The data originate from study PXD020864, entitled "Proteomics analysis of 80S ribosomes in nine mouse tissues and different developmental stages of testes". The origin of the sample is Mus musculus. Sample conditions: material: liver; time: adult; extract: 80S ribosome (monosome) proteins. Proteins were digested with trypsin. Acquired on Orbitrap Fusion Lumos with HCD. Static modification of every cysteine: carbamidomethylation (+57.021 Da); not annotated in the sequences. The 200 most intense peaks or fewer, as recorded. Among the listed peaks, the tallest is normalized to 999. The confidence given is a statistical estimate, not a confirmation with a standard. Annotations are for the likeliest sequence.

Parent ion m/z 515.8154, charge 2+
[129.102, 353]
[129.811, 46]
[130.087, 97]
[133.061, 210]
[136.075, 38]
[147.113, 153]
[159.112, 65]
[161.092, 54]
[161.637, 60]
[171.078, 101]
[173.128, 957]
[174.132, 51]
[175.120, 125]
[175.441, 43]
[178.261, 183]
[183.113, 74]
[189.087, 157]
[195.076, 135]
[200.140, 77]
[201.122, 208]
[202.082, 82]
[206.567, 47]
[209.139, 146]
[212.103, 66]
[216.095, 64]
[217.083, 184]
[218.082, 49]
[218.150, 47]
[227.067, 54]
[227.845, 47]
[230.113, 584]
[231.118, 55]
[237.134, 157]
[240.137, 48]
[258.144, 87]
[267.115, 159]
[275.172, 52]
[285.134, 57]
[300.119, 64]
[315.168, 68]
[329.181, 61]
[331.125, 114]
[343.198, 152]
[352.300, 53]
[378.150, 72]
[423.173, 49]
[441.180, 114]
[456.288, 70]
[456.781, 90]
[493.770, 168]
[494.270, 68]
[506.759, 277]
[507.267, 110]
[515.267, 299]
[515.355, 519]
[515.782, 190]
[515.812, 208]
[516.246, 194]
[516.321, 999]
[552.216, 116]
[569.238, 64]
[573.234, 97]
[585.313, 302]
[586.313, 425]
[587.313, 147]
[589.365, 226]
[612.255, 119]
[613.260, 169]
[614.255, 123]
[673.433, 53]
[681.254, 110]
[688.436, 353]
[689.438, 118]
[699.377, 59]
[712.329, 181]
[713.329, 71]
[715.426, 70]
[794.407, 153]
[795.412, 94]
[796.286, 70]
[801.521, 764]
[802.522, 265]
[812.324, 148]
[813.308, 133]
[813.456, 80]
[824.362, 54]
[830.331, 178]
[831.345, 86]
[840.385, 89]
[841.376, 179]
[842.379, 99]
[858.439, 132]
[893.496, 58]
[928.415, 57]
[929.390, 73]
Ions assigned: 175.12 (y1+ +R), 688.44 (y6+), 801.52 (y7+ +I), 230.11 (b2+ +(carb)-SV), 343.20 (b3+ +I), 456.29 (b4+ +L), 212.10 (b2-H2O+), 231.12 (b2+ M+1), 689.44 (y6+ M+1), 802.52 (y7+ M+1)
Assignment: (carb)-SVILISTVR
Confidence: 65%
Also possible: TQLVSNLKK (prob. 10%)
Neutral mass: 1029.616 Da